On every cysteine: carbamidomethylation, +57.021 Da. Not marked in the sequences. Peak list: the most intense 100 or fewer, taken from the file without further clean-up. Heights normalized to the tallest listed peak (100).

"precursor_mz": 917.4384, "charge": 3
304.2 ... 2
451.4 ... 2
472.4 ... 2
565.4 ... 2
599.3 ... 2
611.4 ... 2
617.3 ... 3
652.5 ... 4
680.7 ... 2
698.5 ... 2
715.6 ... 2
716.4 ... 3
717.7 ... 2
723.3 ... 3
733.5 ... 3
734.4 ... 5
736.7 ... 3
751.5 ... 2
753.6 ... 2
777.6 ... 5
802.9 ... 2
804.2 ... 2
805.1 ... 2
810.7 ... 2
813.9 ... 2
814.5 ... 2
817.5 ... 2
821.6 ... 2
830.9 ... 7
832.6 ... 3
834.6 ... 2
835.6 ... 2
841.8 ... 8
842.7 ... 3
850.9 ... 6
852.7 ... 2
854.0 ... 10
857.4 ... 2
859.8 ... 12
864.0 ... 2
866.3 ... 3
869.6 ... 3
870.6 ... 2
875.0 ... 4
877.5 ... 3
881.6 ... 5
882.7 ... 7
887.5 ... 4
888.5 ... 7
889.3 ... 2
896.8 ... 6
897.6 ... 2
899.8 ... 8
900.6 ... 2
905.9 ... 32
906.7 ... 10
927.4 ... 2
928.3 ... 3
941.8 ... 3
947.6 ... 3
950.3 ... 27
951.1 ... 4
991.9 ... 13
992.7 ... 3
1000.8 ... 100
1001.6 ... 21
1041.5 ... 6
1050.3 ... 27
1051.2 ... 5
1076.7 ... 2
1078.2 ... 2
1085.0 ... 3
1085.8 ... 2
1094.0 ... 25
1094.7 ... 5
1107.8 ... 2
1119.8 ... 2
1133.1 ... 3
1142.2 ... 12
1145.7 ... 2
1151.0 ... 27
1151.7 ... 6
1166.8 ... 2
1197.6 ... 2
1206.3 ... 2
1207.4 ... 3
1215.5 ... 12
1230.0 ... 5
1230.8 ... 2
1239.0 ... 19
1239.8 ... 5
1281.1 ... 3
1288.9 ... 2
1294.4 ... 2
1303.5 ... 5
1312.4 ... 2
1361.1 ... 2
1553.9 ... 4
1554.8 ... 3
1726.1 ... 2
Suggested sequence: SSFENSVTAPAGNQGHGLDKSEFDKK
Match confidence: 0.99
Elemental formula: C117H180N34O43
Theoretical neutral mass: 2749.2944 Da
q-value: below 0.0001
From protein: Aconitate hydratase A (acnA, P63433)
Protein positions: 392-417
Interpreted peaks:
  451.4 b4
  751.5 b7
  859.8 y24(3+)
  881.6 y7
  905.9 y17-H2O(2+) or y17-NH3(2+)
  950.3 y18(2+)
  991.9 y19-H2O(2+) or y19-NH3(2+)
  1000.8 y19(2+)
  1050.3 y20(2+)
  1094.0 y21(2+)
  1151.0 y22(2+)
  1215.5 y23(2+)
  1239.0 b24(2+)
  1303.5 y11

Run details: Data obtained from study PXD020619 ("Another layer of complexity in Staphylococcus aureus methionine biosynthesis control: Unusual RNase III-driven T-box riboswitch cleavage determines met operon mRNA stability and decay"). The analysed material came from Staphylococcus aureus subsp. aureus str. Newman. Proteolysis was carried out with trypsin. The fragmentation method was CID. Low-resolution MS/MS; allow 0.5 m/z on fragment masses.